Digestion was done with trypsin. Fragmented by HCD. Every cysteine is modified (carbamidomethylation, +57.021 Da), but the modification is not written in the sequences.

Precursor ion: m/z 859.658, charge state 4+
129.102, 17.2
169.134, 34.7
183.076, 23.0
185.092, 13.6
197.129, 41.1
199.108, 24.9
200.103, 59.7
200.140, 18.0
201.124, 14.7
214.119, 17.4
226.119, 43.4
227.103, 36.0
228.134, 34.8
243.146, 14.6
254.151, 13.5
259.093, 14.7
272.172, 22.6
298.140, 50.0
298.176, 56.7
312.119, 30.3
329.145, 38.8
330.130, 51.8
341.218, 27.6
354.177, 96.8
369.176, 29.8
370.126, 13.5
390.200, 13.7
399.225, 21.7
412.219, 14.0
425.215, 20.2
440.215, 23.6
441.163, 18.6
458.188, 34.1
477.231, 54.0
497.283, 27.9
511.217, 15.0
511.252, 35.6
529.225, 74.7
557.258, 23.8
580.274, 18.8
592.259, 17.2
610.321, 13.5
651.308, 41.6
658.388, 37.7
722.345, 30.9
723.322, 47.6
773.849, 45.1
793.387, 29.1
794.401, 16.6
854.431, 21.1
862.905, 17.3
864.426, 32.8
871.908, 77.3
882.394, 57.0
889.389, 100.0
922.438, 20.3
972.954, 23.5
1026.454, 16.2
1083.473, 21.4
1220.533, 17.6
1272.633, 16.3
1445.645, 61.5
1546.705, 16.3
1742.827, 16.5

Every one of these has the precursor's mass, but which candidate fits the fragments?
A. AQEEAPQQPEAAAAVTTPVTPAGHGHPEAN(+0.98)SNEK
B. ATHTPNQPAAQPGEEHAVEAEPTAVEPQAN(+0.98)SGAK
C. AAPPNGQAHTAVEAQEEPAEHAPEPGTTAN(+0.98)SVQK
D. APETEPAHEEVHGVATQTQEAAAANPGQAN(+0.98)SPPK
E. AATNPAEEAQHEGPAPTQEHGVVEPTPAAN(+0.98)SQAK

Selected: A, AQEEAPQQPEAAAAVTTPVTPAGHGHPEAN(+0.98)SNEK.

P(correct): 98%
Fragment annotation:
390.200,y(3)
477.231,y(4)
592.259,y(5)
889.389,y(8)
1026.454,y(9)
1083.473,y(10)
1220.533,y(11)
1445.645,y(14)
723.322,y(14)(2+)
1546.705,y(15)
773.849,y(15)(2+)
1742.827,y(17)
871.908,y(17)(2+)
922.438,y(18)(2+)
972.954,y(19)(2+)
200.103,b(2)
329.145,b(3)
458.188,b(4)
529.225,b(5)
882.394,b(8)
129.102,y(1)-H2O
862.905,y(17)-H2O(2+)
183.076,b(2)-NH3
312.119,b(3)-NH3
441.163,b(4)-NH3
511.217,b(5)-H2O
169.134,internal PV-CO
197.129,internal PV
199.108,internal TP
201.124,internal VT
214.119,internal AAA
226.119,internal PQ
227.103,internal PE
259.093,internal EE
298.140,internal EAP
298.176,internal TPV
330.130,internal EEA
354.177,internal PQQ
369.176,internal PEAA
399.225,internal VTTP
425.215,internal APQQ
440.215,internal PEAAA
511.252,internal PEAAAA
557.258,internal PAGHGH
580.274,internal PQQPE
651.308,internal PQQPEA